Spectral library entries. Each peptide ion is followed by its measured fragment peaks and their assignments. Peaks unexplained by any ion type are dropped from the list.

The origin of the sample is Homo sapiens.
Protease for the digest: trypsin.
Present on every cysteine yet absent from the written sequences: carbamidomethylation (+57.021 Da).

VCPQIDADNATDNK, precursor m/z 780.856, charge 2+
260.103	432 b2
339.204	317 int PQI
454.229	898 int PQID
485.219	458 b4
602.775	490 y11²⁺
642.790	1545 y12-NH3²⁺
651.304	10000 y12²⁺
662.311	710 y6
731.329	840 y13²⁺
766.363	320 b7-H2O
777.335	799 y7
848.376	956 y8
963.395	1077 y9
1076.472	304 y10
1301.595	3235 y12
Confidence in the match: 0.99

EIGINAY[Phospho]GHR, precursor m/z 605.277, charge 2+
300.150	565 b3
369.199	1464 y3
395.226	603 b4-H2O
399.156	755 y6²⁺
484.216	503 y8²⁺
509.274	466 b5-H2O
596.271	2815 parent-H2O²⁺
596.759	596 parent-NH3²⁺
598.316	463 b6
612.224	935 y4
683.268	1715 y5
780.283	1134 y6-NH3
797.312	10000 y6
950.386	423 y8-NH3
967.415	3028 y8
Confidence in the match: 0.99

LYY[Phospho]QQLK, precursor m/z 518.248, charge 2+
249.159	1073 a2
277.152	445 b2
370.249	493 y3-H2O
407.102	1434 int YY[Phospho]
453.194	554 y6-NH3²⁺
461.711	1934 y6²⁺
499.288	1481 y4-NH3
500.155	542 int Y[Phospho]QQ
516.318	1171 y4
535.159	955 int YY[Phospho]Q
742.314	611 y5-NH3
759.273	422 b5-NH3
759.346	10000 y5
889.378	1096 b6
922.411	6929 y6
Confidence in the match: 0.90

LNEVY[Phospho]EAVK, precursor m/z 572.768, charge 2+
211.106	464 b2-NH3
216.044	486 imm(Y(ph))
244.092	848 int NE
339.167	473 b3-H2O
357.177	916 b3
373.078	730 int Y[Phospho]E
439.218	786 b4-NH3
444.115	1528 int Y[Phospho]EA
450.204	495 y7-H2O²⁺
456.240	520 b4
472.149	1357 int EVY[Phospho]
543.183	2747 int VY[Phospho]EA
564.258	820 parent-NH3²⁺
671.286	504 y5-H2O
689.292	10000 y5
788.359	7847 y6
810.300	603 b6-H2O
811.294	857 b6-NH3
882.338	884 b7-NH3
899.391	6846 y7-H2O
917.408	3547 y7
1014.420	1042 y8-NH3
1031.444	6411 y8
Confidence in the match: 0.99